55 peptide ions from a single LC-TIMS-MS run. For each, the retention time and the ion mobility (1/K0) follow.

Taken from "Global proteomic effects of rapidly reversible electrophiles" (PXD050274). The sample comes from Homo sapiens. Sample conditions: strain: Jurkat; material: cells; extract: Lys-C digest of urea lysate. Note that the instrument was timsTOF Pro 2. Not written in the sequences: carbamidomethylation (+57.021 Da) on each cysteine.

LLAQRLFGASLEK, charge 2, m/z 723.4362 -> 1/K0 1.063, RT 33.6 min
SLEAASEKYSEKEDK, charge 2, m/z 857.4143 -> 1/K0 1.090, RT 16.9 min
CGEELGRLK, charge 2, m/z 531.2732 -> 1/K0 0.884, RT 19.5 min
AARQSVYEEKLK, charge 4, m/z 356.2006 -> 1/K0 0.707, RT 16.7 min
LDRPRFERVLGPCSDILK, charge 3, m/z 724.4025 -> 1/K0 0.929, RT 30.4 min
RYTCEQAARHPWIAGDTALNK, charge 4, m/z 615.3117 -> 1/K0 0.913, RT 23.4 min
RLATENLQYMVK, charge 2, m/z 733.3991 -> 1/K0 1.048, RT 27.7 min
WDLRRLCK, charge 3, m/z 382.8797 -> 1/K0 0.704, RT 25.6 min
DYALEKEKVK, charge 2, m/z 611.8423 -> 1/K0 0.929, RT 17.8 min
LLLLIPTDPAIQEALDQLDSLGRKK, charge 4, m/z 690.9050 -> 1/K0 0.904, RT 53.1 min
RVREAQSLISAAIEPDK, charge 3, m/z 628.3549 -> 1/K0 0.876, RT 27.8 min
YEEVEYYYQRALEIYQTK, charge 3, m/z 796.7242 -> 1/K0 1.015, RT 41.3 min
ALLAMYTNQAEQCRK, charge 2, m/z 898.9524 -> 1/K0 1.152, RT 27.3 min
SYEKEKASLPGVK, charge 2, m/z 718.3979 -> 1/K0 1.001, RT 19.1 min
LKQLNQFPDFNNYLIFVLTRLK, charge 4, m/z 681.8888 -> 1/K0 0.896, RT 52.2 min
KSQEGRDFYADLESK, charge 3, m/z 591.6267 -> 1/K0 0.850, RT 24.0 min
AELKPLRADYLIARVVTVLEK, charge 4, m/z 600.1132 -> 1/K0 0.907, RT 45.4 min
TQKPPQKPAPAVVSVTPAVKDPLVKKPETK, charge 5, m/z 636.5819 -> 1/K0 0.958, RT 23.4 min
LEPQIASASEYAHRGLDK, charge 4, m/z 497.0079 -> 1/K0 0.797, RT 26.3 min
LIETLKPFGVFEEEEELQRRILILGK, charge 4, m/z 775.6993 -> 1/K0 1.005, RT 45.5 min
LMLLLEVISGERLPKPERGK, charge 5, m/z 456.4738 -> 1/K0 0.793, RT 41.1 min
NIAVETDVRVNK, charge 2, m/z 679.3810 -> 1/K0 0.989, RT 22.8 min
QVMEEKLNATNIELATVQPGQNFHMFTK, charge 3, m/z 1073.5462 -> 1/K0 1.211, RT 37.4 min
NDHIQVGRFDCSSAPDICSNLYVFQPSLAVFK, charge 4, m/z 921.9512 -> 1/K0 1.036, RT 43.9 min
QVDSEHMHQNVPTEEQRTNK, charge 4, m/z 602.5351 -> 1/K0 0.862, RT 15.4 min
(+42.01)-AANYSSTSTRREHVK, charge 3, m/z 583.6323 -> 1/K0 0.818, RT 14.7 min
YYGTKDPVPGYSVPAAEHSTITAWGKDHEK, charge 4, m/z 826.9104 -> 1/K0 1.075, RT 28.3 min
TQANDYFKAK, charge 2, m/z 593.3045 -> 1/K0 0.939, RT 19.4 min
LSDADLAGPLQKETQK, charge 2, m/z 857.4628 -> 1/K0 1.107, RT 27.3 min
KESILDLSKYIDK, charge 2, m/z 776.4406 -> 1/K0 1.044, RT 34.7 min
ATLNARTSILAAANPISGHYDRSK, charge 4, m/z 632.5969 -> 1/K0 0.876, RT 28.8 min
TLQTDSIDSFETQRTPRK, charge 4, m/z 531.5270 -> 1/K0 0.809, RT 24.8 min
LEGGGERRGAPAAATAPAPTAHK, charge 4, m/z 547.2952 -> 1/K0 0.848, RT 15.4 min
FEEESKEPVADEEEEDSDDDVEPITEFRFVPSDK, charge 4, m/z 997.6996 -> 1/K0 0.975, RT 36.6 min
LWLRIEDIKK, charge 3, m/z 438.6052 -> 1/K0 0.729, RT 30.5 min
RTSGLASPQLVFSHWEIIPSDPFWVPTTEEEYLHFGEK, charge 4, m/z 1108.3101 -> 1/K0 1.218, RT 49.1 min
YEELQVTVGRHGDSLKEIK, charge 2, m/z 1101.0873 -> 1/K0 1.242, RT 25.3 min
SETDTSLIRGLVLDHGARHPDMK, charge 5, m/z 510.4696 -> 1/K0 0.827, RT 29.8 min
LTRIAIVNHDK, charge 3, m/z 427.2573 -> 1/K0 0.761, RT 19.3 min
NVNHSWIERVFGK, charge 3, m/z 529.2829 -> 1/K0 0.798, RT 32.8 min
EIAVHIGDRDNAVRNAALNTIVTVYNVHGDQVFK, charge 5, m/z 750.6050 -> 1/K0 1.043, RT 39.3 min
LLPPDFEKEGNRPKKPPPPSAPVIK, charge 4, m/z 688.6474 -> 1/K0 1.010, RT 24.9 min
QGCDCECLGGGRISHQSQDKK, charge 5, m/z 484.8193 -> 1/K0 0.763, RT 15.1 min
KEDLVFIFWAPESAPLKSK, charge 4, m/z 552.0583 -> 1/K0 0.880, RT 42.2 min
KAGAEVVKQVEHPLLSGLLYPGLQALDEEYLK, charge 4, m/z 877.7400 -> 1/K0 1.133, RT 44.9 min
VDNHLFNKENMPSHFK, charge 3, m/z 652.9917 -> 1/K0 0.899, RT 24.1 min
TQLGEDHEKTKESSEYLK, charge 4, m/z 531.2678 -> 1/K0 0.849, RT 17.4 min
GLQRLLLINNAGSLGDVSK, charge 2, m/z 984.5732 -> 1/K0 1.192, RT 36.7 min
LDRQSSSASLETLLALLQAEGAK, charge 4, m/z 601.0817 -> 1/K0 0.884, RT 48.4 min
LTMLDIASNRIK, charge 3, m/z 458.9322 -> 1/K0 0.801, RT 33.5 min
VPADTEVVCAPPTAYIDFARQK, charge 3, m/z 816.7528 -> 1/K0 1.074, RT 36.3 min
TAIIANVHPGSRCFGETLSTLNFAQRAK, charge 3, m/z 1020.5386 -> 1/K0 1.205, RT 33.8 min
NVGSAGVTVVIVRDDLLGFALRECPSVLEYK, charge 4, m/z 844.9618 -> 1/K0 1.069, RT 49.8 min
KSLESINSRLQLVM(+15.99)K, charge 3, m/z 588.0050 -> 1/K0 0.882, RT 25.9 min
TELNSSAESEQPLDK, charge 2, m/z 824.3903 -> 1/K0 1.047, RT 21.9 min